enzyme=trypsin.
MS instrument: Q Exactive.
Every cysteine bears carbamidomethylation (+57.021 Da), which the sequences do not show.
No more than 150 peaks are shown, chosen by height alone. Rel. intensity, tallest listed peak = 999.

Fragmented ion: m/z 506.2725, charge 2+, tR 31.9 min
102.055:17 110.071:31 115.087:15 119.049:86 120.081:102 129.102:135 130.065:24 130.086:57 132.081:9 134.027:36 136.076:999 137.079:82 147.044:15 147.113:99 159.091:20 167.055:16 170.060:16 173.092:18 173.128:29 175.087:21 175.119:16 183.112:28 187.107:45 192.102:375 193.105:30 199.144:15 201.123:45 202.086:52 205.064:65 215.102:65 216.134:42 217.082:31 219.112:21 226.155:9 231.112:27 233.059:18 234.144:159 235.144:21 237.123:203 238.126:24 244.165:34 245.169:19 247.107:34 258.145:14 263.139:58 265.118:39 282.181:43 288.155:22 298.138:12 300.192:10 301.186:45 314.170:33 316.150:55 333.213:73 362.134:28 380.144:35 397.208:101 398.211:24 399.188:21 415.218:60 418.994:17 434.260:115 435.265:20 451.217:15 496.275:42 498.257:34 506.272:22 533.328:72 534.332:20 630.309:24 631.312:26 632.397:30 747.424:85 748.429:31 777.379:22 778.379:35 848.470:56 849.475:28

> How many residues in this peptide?
Number of residues: 9.

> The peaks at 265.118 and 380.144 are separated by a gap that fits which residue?
For a gap of 115.026, the match is aspartate (D), with residue mass 115.027.

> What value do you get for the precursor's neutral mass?
Result 1010.530 Da; calc: (m/z − 1.00728) × 2.

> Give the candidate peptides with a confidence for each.
YTDVVTVSK
Confidence: 0.99

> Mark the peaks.
147.113 [y1] | 234.144 [y2] | 333.213 [y3] | 434.260 [y4] | 533.328 [y5] | 632.397 [y6] | 747.424 [y7] | 848.470 [y8] | 265.118 [b2] | 380.144 [b3] | 129.102 [y1-H2O] | 130.086 [y1-NH3] | 216.134 [y2-H2O] | 247.107 [b2-H2O] | 362.134 [b3-H2O] | 237.123 [a2] | 506.272 [precursor²⁺] | 173.128 [internal VT-CO] | 183.112 [internal VT-H2O] | 187.107 [internal VS] | 199.144 [internal VV] | 201.123 [internal VT] | 215.102 [internal DV] | 217.082 [internal TD] | 282.181 [internal VVT-H2O] | 288.155 [internal TVS] | 298.138 [internal TDV-H2O] | 300.192 [internal VVT] | 314.170 [internal DVV] | 316.150 [internal TDV] | 415.218 [internal TDVV] | 136.076 [Imm-Y] | 137.079 [Imm-Y+i] | 238.126 [a2+i] | 435.265 [y4+i] | 534.332 [y5+i] | 748.429 [y7+i] | 849.475 [y8+i]

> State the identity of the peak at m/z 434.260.
The m/z 434.260 peak is y4, meaning the last 4 residues (TVSK), charge 1+.

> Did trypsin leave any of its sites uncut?
No missed cleavages.

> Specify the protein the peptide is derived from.
IQ motif containing GTPase activating protein 2 (IQGAP2, F6V6L8), residues 1196 to 1204.

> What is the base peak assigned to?
The identity of the m/z 136.076 peak is Imm-Y: the immonium ion of tyrosine.